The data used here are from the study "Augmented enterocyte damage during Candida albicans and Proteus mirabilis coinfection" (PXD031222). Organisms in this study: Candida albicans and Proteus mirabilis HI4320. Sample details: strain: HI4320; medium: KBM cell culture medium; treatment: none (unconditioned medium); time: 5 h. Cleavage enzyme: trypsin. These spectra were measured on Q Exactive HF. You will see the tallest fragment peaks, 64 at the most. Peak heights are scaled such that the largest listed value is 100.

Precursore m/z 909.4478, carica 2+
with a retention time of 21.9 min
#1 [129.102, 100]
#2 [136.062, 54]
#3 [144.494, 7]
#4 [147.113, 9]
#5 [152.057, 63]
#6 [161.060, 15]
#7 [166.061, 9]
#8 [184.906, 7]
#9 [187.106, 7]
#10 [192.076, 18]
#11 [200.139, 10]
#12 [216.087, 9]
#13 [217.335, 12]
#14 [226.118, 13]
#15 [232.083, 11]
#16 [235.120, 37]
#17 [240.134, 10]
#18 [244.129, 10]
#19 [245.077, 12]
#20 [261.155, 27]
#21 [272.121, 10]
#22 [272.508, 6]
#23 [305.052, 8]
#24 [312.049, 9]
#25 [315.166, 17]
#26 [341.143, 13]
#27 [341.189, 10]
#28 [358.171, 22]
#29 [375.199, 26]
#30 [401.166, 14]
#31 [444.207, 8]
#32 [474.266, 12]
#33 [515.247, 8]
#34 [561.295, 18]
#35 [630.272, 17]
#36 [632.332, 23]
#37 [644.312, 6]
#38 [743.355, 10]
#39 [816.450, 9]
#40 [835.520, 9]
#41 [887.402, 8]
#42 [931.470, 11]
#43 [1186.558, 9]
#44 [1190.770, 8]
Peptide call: AKDEADEKDAIASVNNK (prob. 99%)
Modified residues: none | Mass error: +0.4 ppm | Matched intensity: 47% | Bond coverage: 13 of 16 | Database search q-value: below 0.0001 | Neutral mass: 1816.881 Da
Annotation: 129.102 y1-H2O | 261.155 y2 | 375.199 y3 | 632.332 y6 | 358.171 y3-NH3 | 561.295 y5 | 630.272 b6 | 315.166 b3 | 474.266 y4 | 244.129 y2-NH3 | 743.355 y14-H2O^2 | 200.139 b2 | 147.113 y1 | 1186.558 b11 | 816.450 y8 | 887.402 b8 | 515.247 b5 | 444.207 b4